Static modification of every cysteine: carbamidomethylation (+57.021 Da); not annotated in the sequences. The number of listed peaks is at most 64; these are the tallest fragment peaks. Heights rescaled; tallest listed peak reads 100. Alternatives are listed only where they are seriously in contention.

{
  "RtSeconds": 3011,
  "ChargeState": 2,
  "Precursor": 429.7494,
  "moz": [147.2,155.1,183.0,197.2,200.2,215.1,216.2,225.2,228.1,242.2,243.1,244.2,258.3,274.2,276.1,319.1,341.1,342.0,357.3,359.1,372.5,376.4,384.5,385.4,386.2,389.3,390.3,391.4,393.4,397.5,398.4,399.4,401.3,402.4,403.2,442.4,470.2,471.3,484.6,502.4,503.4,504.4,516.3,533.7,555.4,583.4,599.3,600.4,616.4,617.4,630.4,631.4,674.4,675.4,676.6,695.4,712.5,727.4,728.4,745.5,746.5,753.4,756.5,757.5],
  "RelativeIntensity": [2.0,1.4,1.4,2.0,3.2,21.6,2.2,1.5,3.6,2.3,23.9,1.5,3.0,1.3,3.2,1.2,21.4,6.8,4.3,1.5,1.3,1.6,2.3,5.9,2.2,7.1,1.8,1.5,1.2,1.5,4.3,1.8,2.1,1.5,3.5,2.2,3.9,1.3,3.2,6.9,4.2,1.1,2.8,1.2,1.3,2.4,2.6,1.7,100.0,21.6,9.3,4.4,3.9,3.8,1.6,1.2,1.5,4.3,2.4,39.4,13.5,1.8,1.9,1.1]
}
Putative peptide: IENLLEK - secure
Modifications: none; Monoisotopic mass: 857.4858 Da; Precursor error: -1.8 ppm; Cleavages seen: 6 of 6; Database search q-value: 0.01; Protein: tRNA modification GTPase MnmE (mnmE, Q601N0); Taxon: Mesomycoplasma hyopneumoniae; Observed mass: 857.484 Da; Residues whose order the peaks leave open: none
Peak annotations: 147.2 y1, 276.1 y2, 389.3 y3, 502.4 y4, 616.4 y5, 745.5 y6, 243.1 b2, 357.3 b3, 470.2 b4, 583.4 b5, 258.3 y2-18, 599.3 y5-17, 727.4 y6-18, 215.1 a2, 390.3 y3 iso1, 471.3 b4 iso1, 617.4 y5 iso1, 746.5 y6 iso1

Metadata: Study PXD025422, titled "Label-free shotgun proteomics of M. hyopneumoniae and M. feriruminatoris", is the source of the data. Organisms in this study: Mesomycoplasma hyopneumoniae 232 and Mycoplasma feriruminatoris. Sample details: strain: 232; material: cells; medium: Hayflick medium without glucose with 0.5% sodium pyruvate; time: 48 h growth. Cleaved with trypsin. Tandem mass spectra were obtained on LTQ Orbitrap Velos by means of CID fragmentation. MS2 resolution: low (0.5 m/z tolerance).